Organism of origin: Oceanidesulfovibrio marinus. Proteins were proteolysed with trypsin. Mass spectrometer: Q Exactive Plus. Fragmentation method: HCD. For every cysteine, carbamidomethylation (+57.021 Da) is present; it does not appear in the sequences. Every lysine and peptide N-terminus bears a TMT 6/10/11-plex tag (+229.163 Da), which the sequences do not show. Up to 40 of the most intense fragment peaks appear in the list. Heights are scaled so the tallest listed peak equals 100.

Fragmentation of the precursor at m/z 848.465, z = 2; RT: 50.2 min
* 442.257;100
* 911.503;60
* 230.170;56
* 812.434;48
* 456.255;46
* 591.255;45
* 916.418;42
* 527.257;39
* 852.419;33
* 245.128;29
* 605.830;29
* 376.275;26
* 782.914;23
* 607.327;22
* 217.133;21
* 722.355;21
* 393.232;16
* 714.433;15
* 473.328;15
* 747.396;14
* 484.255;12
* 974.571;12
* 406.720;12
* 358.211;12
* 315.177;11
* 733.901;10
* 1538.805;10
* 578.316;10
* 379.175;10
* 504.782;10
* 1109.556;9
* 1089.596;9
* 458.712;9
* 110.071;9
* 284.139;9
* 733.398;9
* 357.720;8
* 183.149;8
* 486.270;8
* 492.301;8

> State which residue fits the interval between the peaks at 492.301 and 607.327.
Observed 115.026, residue mass 115.027, matched to aspartate (D).

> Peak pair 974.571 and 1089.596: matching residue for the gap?
The two peaks differ by 115.025; this matches aspartate (D), residue mass 115.027.

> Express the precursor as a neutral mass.
1694.915 Da = 2 × (m/z − 1.00728).

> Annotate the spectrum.
486.270 y4+; 974.571 y6+; 1089.596 y7+; 393.232 b1+; 492.301 b2+; 607.327 b3+; 722.355 b4+; 605.830 b6++; 747.396 b8++; 782.914 b9++; 230.170 tag ion

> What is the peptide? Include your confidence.
YVDDMKPWAL [near certain]

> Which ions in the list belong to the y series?
y4, y6 and y7.

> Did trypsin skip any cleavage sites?
The peptide contains none.